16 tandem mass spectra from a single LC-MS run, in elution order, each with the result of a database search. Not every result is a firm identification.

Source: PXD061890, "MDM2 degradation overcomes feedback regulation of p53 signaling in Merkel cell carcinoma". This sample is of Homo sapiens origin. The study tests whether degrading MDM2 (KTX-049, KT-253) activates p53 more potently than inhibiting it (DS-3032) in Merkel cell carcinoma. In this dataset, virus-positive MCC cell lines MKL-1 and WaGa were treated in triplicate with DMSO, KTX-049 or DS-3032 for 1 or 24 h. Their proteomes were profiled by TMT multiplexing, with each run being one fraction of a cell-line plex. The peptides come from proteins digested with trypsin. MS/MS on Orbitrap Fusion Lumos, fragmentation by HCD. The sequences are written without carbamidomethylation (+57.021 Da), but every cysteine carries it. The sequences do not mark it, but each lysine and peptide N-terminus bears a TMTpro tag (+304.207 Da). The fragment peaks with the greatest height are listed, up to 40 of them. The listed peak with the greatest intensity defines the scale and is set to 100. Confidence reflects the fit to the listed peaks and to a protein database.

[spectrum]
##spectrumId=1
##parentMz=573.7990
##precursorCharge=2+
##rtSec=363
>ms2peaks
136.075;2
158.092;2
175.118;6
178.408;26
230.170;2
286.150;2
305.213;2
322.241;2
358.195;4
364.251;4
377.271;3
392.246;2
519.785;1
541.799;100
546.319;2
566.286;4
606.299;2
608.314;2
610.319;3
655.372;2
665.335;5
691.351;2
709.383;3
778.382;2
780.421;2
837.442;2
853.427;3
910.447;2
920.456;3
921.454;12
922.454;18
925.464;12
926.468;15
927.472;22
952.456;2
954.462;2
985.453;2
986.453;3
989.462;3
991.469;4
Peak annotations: 175.12 [y1 +R] | 608.31 [y6] | 392.25 [b1 +S] | 610.32 [b3 +M(ox)A] | 158.09 [y1-NH3] | 286.15 [y3-NH3] | 691.35 [y7-CH4SO] | 546.32 [b3-CH4SO] | 709.38 [b4-CH4SO] | 780.42 [b5-CH4SO] | 837.44 [b6-CH4SO] | 954.46 [b7-H2O] | 364.25 [a1] | 541.80 [precursor-CH4SO²⁺] | 136.08 [Imm-Y] | 305.21 [cleaved tag]
Peptide candidates:
1) SM(ox)AYAGAR (leaning, 70%)

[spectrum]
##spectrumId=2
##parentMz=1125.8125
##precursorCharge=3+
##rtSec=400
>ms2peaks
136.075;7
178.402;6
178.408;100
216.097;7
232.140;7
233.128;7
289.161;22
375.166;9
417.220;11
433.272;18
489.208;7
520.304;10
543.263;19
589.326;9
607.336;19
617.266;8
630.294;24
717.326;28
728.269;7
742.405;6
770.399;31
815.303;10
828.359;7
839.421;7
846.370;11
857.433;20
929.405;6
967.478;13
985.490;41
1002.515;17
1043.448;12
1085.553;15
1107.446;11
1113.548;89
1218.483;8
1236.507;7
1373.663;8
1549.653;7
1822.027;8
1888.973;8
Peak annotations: 232.14 [y2 +GR] | 289.16 [y3 +G] | 417.22 [y4 +Q] | 728.27 [y7 +SGS(ph)] | 815.30 [y8 +S] | 433.27 [b1 +Q] | 520.30 [b2 +S] | 607.34 [b3 +S] | 770.40 [b4 +Y] | 857.43 [b5 +S] | 985.49 [b6 +Q] | 1113.55 [b7 +Q] | 1373.66 [b9 +PY] | 543.26 [y6-H3PO4] | 630.29 [y7-H3PO4] | 717.33 [y8-H3PO4] | 846.37 [y9-H3PO4] | 1107.45 [y11-H3PO4] | 589.33 [b3-H2O] | 839.42 [b5-H2O] | 967.48 [b6-H2O] | 742.41 [a4] | 1085.55 [a7] | 216.10 [internal-SQ] | 375.17 [internal-PYN] | 489.21 [internal-PYNN] | 617.27 [internal-PYNNQ] | 136.08 [Imm-Y]
Peptide candidates:
1) QSSYSQQPYNNQGQQQNM(ox)ESSGS(ph)QGGR (fairly confident, 95%)
Order not shown by the fragments: P8-Y9, N10-E19, S21-S23, G26-R27

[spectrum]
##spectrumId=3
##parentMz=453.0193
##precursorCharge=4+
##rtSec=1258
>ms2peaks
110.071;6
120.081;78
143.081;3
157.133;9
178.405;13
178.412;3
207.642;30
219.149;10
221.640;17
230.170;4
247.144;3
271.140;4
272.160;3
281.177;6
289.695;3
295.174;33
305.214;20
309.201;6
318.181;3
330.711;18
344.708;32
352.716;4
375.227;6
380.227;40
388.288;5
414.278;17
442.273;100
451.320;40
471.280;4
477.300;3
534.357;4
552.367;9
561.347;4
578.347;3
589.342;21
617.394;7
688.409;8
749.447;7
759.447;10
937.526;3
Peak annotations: 451.32 [y1 +K] | 552.37 [y2 +T] | 749.45 [y4 +NT(-h2o)] | 375.23 [y4²⁺] | 937.53 [y6 +ST] | 442.27 [b1 +H] | 221.64 [b1²⁺] | 589.34 [b2 +F] | 295.17 [b2²⁺] | 688.41 [b3 +V] | 344.71 [b3²⁺] | 759.45 [b4 +A] | 380.23 [b4²⁺] | 534.36 [y2-H2O] | 617.39 [y3-H2O] | 309.20 [y3-H2O²⁺] | 471.28 [b6-H2O²⁺] | 414.28 [a1] | 561.35 [a2] | 219.15 [internal-FV-CO] | 247.14 [internal-FV] | 272.16 [internal-ALS] | 318.18 [internal-FVA] | 110.07 [Imm-H] | 120.08 [Imm-F] | 305.21 [cleaved tag]
Peptide candidates:
1) HFVALSTNT(-h2o)TK (leaning, 80%)

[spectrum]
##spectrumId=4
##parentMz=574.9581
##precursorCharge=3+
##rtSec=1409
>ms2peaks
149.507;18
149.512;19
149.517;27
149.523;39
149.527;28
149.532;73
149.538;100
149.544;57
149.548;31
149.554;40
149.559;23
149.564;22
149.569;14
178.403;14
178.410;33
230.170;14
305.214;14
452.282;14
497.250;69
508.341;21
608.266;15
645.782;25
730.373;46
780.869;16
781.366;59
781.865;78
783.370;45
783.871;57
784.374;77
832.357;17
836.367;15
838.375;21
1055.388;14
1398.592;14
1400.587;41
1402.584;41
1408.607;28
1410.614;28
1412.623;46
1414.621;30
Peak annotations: -
Peptide candidates: unassigned

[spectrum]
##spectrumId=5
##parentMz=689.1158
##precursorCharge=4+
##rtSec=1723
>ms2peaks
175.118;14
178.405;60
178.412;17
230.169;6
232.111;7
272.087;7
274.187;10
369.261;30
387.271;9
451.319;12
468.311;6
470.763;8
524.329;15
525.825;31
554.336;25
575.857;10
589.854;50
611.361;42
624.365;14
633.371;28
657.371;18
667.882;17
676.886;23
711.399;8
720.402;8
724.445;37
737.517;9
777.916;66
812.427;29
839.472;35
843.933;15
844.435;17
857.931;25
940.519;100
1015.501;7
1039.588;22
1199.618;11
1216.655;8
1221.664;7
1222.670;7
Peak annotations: 175.12 [y1 +R] | 274.19 [y2 +V] | 387.27 [y3 +L] | 524.33 [y4 +H] | 611.36 [y5 +S] | 724.45 [y6 +I] | 839.47 [y7 +D] | 940.52 [y8 +T] | 470.76 [y8²⁺] | 1039.59 [y9 +V] | 1199.62 [y10 +C] | 737.52 [b1 +K] | 369.26 [b1²⁺] | 468.31 [b3²⁺ +PT] | 525.83 [b4²⁺ +D] | 554.34 [b5²⁺ +G] | 589.85 [b6²⁺ +A] | 633.37 [b7²⁺ +S] | 676.89 [b8²⁺ +S] | 720.40 [b9²⁺ +S] | 777.92 [b10²⁺ +N(deam)] | 857.93 [b11²⁺ +C] | 1015.50 [b14²⁺ +VTD] | 624.37 [b7-H2O²⁺] | 667.88 [b8-H2O²⁺] | 711.40 [b9-H2O²⁺]
Peptide candidates:
1) KPTDGASSSN(deam)CVTDISHLVR (confident, 99%)
Order not shown by the fragments: P2-T3

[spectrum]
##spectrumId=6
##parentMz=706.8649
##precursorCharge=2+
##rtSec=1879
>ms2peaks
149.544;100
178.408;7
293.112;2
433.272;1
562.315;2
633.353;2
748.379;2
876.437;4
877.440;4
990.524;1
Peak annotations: 433.27 [b2 +GA] | 562.32 [b3 +E] | 633.35 [b4 +A] | 748.38 [b5 +D] | 876.44 [b6 +Q] | 293.11 [y2-H2O]
Peptide candidates:
1) GAEADQIIEY (fairly confident, 90%)
Order not shown by the fragments: G1-A2, I7-Y10

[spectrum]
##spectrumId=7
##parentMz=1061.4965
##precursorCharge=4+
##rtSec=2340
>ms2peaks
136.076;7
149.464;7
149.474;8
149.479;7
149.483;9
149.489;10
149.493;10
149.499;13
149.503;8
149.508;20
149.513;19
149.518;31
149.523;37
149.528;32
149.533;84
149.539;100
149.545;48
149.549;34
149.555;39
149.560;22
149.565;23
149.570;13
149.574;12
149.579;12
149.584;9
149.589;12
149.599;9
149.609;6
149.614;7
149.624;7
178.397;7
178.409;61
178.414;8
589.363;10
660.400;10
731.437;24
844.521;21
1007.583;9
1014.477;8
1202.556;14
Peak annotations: 1014.48 [y9] | 1202.56 [y11 +ST] | 589.36 [b3 +VGQ] | 660.40 [b4 +A] | 731.44 [b5 +A] | 844.52 [b6 +L] | 1007.58 [b7 +Y] | 136.08 [Imm-Y]
Peptide candidates:
1) VGQAALYGCGCWAENTGAHNPYSTAVSTSGCGEHLVR via the M+1 peak (tentative, 60%)

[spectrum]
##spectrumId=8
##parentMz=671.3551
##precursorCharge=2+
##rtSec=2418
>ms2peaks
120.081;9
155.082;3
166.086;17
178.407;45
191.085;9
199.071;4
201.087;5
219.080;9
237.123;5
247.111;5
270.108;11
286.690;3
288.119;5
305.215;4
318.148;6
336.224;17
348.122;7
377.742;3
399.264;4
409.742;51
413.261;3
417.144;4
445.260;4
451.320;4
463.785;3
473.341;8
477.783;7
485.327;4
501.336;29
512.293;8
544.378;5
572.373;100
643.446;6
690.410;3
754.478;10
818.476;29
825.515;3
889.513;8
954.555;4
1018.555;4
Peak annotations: 166.09 [y1 +F] | 237.12 [y2 +A] | 501.34 [b2 +PV] | 572.37 [b3 +A] | 818.48 [b5 +VM(ox)] | 889.51 [b6 +A] | 1018.56 [b7 +E] | 754.48 [b5-CH4SO] | 825.52 [b6-CH4SO] | 954.56 [b7-CH4SO] | 473.34 [a2] | 544.38 [a3] | 191.09 [internal-M(ox)A-CO] | 201.09 [internal-AE] | 219.08 [internal-M(ox)A] | 247.11 [internal-VM(ox)] | 270.11 [internal-AES-H2O] | 288.12 [internal-AES] | 318.15 [internal-AVM(ox)] | 348.12 [internal-M(ox)AE] | 120.08 [Imm-F] | 305.22 [cleaved tag]
Peptide candidates:
1) PVAVM(ox)AESAF (confident, 99%)
Order not shown by the fragments: P1-V2, V4-M5

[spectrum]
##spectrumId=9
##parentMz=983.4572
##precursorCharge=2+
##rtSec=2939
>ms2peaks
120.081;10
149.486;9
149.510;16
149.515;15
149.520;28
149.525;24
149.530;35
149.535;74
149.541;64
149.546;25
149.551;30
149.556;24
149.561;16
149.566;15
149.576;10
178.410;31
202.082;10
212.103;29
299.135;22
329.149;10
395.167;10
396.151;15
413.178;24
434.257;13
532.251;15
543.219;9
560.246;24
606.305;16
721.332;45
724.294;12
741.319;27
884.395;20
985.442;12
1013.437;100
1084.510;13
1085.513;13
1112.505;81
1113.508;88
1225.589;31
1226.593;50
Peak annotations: 329.15 [y2 +FY] | 741.32 [y6] | 434.26 [b1 +E] | 606.31 [b3 +GD] | 721.33 [b4 +D] | 884.40 [b5 +Y] | 1013.44 [b6 +E] | 1112.51 [b7 +V] | 1225.59 [b8 +I] | 724.29 [y6-NH3] | 985.44 [a6] | 1084.51 [a7] | 299.14 [internal-PNS] | 413.18 [internal-PNSN] | 560.25 [internal-PNSNF] | 120.08 [Imm-F] | 1085.51 [a7+i] | 1113.51 [b7+i]
Peptide candidates:
1) EGDDYEVIPNSNFY (confident, 99%)
Order not shown by the fragments: G2-D3, P9-N12, F13-Y14

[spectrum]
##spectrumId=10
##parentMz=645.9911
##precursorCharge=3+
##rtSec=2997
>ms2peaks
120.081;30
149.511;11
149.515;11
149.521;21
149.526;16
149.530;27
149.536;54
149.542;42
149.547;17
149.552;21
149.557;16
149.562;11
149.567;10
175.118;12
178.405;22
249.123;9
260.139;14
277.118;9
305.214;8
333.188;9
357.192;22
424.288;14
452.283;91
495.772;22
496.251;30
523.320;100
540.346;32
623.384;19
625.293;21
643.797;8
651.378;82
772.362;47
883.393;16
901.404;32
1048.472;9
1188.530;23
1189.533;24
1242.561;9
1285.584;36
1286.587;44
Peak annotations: -
Peptide candidates: unidentified

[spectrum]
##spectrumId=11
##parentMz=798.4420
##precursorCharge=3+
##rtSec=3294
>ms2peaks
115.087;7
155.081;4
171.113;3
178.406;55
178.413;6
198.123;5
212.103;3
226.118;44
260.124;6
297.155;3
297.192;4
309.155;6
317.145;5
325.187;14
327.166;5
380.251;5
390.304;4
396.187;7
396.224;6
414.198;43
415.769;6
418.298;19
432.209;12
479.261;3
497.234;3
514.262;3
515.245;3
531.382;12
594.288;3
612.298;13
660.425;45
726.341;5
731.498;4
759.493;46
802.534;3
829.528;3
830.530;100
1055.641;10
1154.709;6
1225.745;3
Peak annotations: 260.12 [y3 +AT(-h2o)S] | 317.15 [y4 +G] | 414.20 [y5 +P] | 515.25 [y6 +T] | 612.30 [y7 +P] | 726.34 [y8 +N] | 418.30 [b1 +I] | 531.38 [b2 +I] | 660.43 [b3 +E] | 759.49 [b4 +V] | 830.53 [b5 +A] | 1055.64 [b7 +PQ] | 1154.71 [b8 +V] | 1225.75 [b9 +A] | 396.19 [y5-H2O] | 497.23 [y6-H2O] | 594.29 [y7-H2O] | 390.30 [a1] | 731.50 [a4] | 802.53 [a5] | 155.08 [internal-PG] | 171.11 [internal-VA] | 198.12 [internal-PQ-CO] | 212.10 [internal-NP] | 226.12 [internal-PQ] | 297.16 [internal-APQ] | 309.16 [internal-PGAT(-h2o)] | 325.19 [internal-PQV] | 327.17 [internal-TPGA] | 396.22 [internal-VAPQ]
Peptide candidates:
1) IIEVAPQVATQNVNPTPGAT(-h2o)S (tentative, 50%)
2) IIEVAPQVATQNVNPTPGATS(-h2o) (doubtful, 25%)
3) IIEVAPQVATQNVNPT(-h2o)PGATS (doubtful, 10%)

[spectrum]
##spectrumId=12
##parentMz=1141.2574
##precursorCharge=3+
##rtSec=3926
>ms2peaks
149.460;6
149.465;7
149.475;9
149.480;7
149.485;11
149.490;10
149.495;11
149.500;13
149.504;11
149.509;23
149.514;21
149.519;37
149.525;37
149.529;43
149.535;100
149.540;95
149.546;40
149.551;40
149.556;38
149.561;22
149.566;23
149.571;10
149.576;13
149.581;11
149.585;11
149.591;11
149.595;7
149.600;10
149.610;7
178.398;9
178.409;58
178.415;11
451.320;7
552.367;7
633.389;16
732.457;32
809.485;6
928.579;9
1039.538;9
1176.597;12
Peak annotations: 451.32 [y1 +K] | 552.37 [y2 +T] | 809.49 [y4 +AW] | 1039.54 [y6 +DD] | 1176.60 [y7 +H] | 633.39 [b3 +TVQ] | 732.46 [b4 +V] | 928.58 [b6 +PV]
Peptide candidates:
1) TVQVPVYSEQEYQLYLHDDAWTK via the M+1 peak (leaning, 80%)
2) TVQVPVYSEQEYQ(deam)LYLHDDAWTK (doubtful, 5%)
3) TVQVPVYSEQ(deam)EYQLYLHDDAWTK (doubtful, 5%)

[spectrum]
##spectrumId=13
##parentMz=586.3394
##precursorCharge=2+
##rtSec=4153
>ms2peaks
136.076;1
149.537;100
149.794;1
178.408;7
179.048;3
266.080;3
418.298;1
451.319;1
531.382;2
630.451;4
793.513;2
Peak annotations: 179.05 [y1 +C] | 266.08 [y2 +S] | 418.30 [b1 +L] | 531.38 [b2 +L] | 630.45 [b3 +V] | 793.51 [b4 +Y] | 136.08 [Imm-Y]
Peptide candidates:
1) LLVYISC (fairly confident, 90%)
Order not shown by the fragments: none

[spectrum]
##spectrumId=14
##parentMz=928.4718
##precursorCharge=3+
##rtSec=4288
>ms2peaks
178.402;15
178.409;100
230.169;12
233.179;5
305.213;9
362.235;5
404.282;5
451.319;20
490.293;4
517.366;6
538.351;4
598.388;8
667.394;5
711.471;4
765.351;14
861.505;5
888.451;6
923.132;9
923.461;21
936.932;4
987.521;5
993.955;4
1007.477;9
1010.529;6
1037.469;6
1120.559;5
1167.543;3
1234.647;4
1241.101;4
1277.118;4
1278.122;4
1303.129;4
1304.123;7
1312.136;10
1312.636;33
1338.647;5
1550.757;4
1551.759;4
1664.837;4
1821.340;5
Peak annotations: 451.32 [y1 +K] | 598.39 [y2 +F] | 711.47 [y3 +L] | 1550.76 [y10] | 362.24 [b1 +G] | 490.29 [b2 +Q] | 765.35 [b4 +CD] | 1007.48 [b6 +LE] | 1120.56 [b7 +L] | 305.21 [cleaved tag] | 1551.76 [y10+i]
Peptide candidates:
1) GQCDLELINVCNENSLFK plus a sodium ion in place of a proton (+21.982 Da), site not determined (fairly confident, 90%)

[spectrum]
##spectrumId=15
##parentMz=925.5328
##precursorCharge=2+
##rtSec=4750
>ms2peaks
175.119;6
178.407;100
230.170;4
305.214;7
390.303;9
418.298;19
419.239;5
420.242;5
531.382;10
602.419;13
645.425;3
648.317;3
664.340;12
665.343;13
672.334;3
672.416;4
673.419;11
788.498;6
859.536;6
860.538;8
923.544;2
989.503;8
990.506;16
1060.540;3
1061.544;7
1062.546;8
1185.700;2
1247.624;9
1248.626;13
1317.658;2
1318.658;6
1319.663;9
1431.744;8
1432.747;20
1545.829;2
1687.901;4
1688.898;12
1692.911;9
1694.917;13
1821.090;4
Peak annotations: 175.12 [y1 +R] | 664.34 [y6] | 989.50 [y9 +PVE] | 1060.54 [y10 +A] | 1317.66 [y12 +AW] | 418.30 [b1 +I] | 531.38 [b2 +L] | 602.42 [b3 +A] | 788.50 [b4 +W] | 859.54 [b5 +A] | 390.30 [a1] | 305.21 [cleaved tag] | 665.34 [y6+i] | 860.54 [b5+i] | 990.51 [y9+i] | 1061.54 [y10+i] | 1062.55 [y10+2i] | 1318.66 [y12+i] | 1319.66 [y12+2i]
Peptide candidates:
1) ILAWAPVEPSFSAR via the M+2 peak (fairly confident, 90%)
Order not shown by the fragments: P6-E8, P9-A13

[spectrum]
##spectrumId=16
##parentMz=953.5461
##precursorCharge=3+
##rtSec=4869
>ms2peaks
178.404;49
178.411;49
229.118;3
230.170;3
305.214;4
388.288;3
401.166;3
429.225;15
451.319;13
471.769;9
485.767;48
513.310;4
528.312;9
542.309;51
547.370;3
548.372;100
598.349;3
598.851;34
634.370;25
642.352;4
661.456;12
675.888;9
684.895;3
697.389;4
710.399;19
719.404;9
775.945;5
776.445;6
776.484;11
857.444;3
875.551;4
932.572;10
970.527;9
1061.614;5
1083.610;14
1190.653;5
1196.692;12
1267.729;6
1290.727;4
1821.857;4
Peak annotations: 451.32 [y1 +K] | 548.37 [y2 +P] | 661.46 [y3 +I] | 776.48 [y4 +D] | 875.55 [y5 +V] | 932.57 [y6 +G] | 1061.61 [y7 +E] | 1190.65 [y8 +E] | 513.31 [b2 +AH] | 642.35 [b3 +E] | 857.44 [b5 +TN] | 429.23 [b5²⁺] | 970.53 [b6 +L] | 485.77 [b6²⁺] | 1083.61 [b7 +L] | 542.31 [b7²⁺] | 1196.69 [b8 +I] | 598.85 [b8²⁺] | 1267.73 [b9 +A] | 634.37 [b9²⁺] | 684.90 [b10²⁺ +T] | 675.89 [b10-H2O²⁺] | 719.40 [b11-H2O²⁺] | 775.95 [b12-H2O²⁺] | 776.45 [b12-NH3²⁺] | 229.12 [internal-VE] | 401.17 [internal-EGVD] | 305.21 [cleaved tag]
Peptide candidates:
1) AHETNLLIATSIVEEGVDIPK via the M+1 peak (confident, 99%)
Order not shown by the fragments: A1-H2, T4-N5, S11-V13